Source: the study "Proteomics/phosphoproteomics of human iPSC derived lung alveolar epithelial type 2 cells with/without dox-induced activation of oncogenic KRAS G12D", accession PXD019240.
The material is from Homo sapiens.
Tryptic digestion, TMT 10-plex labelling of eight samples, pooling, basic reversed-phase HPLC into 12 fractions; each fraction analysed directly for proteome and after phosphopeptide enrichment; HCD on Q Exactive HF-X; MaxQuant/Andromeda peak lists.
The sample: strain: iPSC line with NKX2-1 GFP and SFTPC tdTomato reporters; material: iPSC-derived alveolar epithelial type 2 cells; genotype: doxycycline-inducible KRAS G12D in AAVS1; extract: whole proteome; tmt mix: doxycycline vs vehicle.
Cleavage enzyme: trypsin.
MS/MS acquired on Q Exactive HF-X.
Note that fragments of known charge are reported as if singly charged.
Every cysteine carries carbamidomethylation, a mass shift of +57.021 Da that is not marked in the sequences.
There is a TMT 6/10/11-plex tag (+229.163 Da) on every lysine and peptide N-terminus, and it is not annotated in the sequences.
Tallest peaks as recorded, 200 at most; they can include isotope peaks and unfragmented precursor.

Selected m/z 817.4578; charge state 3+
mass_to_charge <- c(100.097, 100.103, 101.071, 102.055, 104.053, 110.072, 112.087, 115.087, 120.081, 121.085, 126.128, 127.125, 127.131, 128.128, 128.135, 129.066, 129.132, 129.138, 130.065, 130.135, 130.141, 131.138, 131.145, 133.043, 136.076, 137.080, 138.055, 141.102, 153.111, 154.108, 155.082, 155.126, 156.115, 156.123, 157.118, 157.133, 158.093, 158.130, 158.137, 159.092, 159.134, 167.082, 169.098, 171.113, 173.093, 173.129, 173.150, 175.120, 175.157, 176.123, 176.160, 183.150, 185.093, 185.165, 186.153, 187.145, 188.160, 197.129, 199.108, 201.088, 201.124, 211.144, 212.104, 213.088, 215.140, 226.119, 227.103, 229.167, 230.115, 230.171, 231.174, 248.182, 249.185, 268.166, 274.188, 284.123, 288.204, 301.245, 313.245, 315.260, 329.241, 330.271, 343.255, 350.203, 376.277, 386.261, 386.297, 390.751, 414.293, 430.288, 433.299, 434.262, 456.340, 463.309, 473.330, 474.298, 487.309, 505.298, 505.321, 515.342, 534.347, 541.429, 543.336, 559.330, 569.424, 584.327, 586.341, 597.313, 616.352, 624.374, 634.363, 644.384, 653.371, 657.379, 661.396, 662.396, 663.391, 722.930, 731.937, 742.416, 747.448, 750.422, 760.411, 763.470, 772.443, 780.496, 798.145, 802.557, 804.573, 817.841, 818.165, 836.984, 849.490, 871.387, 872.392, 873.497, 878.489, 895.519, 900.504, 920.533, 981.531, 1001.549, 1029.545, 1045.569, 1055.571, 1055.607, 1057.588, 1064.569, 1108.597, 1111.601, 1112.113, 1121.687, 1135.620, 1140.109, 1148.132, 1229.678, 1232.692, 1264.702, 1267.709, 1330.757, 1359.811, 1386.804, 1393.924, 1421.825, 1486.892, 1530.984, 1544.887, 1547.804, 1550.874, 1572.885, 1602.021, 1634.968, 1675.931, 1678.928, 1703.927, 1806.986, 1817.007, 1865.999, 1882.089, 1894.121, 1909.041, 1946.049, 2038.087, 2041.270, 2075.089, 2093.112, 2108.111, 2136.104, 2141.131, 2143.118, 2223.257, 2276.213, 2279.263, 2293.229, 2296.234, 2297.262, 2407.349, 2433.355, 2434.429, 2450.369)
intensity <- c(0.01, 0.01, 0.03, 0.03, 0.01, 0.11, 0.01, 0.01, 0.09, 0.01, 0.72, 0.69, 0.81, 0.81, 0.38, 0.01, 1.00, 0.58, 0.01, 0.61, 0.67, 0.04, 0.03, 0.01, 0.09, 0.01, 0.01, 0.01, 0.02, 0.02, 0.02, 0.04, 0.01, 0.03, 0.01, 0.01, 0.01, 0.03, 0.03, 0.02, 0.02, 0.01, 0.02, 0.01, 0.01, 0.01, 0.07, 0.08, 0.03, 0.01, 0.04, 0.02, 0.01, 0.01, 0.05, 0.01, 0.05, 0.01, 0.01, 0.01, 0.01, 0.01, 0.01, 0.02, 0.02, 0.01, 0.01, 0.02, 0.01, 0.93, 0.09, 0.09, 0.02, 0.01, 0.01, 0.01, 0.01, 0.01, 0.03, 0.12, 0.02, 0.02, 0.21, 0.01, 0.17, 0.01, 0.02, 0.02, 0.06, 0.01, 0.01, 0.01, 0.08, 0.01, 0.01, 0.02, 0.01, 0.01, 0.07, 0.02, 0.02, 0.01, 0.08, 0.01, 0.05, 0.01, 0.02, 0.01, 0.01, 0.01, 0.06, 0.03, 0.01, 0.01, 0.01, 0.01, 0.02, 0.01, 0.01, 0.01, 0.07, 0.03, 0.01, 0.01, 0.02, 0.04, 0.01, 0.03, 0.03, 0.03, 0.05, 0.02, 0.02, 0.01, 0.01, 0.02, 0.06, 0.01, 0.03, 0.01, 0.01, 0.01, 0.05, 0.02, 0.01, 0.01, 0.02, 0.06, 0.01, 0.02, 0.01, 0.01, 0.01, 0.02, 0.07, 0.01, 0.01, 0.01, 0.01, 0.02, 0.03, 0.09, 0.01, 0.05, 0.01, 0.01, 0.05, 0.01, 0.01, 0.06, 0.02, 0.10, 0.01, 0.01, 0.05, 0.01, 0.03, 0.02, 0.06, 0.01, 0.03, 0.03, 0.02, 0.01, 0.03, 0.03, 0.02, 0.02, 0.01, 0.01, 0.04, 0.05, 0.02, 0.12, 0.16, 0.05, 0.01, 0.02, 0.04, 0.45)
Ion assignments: y1 +K at 376.277, y2 +E at 505.321, y3 +E at 634.363, y4 +L at 747.448, y5 +M at 878.489, y6 +W at 1064.569, y7 +K at 1421.825, y8 +E at 1550.874, y9 +Q at 1678.928, y10 +Q at 1806.986, y13 +AET at 2108.111, b1 +L at 343.255, b2 +A at 414.293, b3 +E at 543.336, b4 +T at 644.384, b5 +Q at 772.443, b6 +Q at 900.504, b7 +E at 1029.545, b8 +K at 1386.804, b9 +W at 1572.885, b10 +M at 1703.927, b11 +L at 1817.007, b12 +E at 1946.049, b13 +E at 2075.089, y2-H2O at 487.309, y3-H2O at 616.352, a1 at 315.260, a2 at 386.297, a3 at 515.342, a7 at 1001.549, a9 at 1544.887, a10 at 1675.931, prec at 2450.369, imm Q at 101.071, imm E at 102.055, imm M at 104.053, imm W at 159.092, intact tag at 230.171, tag reporter at 126.128, tag reporter at 127.125, tag reporter at 127.131, tag reporter at 128.128, tag reporter at 128.135, tag reporter at 129.132, tag reporter at 129.138, tag reporter at 130.135, tag reporter at 130.141, tag reporter at 131.138, tag reporter at 131.145, intact tag 13C at 231.174
Peptide: LAETQQEKWMLEEK [confident, 99%]
Molecular formula: C101[13C]12H183N22[15N]3O32S
Calculated monoisotopic mass: 2449.3495 Da
Protein: GRIP1-associated protein 1 (GRIPAP1, Q4V328)
Species: Homo sapiens
Neutral mass: 2449.352 Da
Stretches of unproven order: none